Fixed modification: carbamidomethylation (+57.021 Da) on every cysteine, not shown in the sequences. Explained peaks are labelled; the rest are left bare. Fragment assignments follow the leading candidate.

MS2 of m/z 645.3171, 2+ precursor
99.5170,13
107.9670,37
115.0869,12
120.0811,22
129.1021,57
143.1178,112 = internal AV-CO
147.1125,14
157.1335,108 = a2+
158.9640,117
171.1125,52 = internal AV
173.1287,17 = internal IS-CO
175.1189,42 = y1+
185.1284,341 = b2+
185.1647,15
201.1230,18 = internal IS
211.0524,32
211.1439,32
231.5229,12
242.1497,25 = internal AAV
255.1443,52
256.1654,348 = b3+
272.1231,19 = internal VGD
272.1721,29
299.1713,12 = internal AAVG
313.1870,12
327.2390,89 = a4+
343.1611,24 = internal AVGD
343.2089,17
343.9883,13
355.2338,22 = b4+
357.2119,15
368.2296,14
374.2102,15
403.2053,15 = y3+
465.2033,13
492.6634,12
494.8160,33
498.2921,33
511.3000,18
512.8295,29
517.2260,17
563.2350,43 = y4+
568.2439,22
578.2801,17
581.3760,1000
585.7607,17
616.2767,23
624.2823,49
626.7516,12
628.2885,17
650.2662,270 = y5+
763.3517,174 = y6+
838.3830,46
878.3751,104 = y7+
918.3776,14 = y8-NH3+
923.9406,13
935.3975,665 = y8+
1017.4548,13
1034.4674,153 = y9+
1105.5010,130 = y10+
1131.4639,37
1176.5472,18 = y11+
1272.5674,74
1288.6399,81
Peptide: LAAVGDISCNNR [almost certain, 99%]
Modifications: only the fixed ones; Elemental formula: C51H88N18O19S; Mass error: +0.2 ppm; Protein: Calcineurin-like phosphoesterase domain-containing protein (NCAV_1594, A0A2K5ASY1); Organism: Candidatus Nitrosocaldus; Neutral mass: 1288.620 Da; Order not fixed by the main ion series: none

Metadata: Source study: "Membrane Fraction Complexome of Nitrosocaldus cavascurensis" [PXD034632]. Taxonomy: Candidatus Nitrosocaldus cavascurensis. Conditions of this sample: material: cell membrane fraction; medium: freshwater medium with 1 mM ammonium chloride and 1 mM pyruvate; setting: bioreactor batch culture at 68 °C, pH 7.0; extract: n-dodecyl-beta-D-maltoside solubilized membrane proteins, blue-native PAGE gel bands. The sample was digested using trypsin. MS/MS acquired on Q Exactive HF. Fragment peaks have been charge-reduced to 1+ wherever their charge could be determined.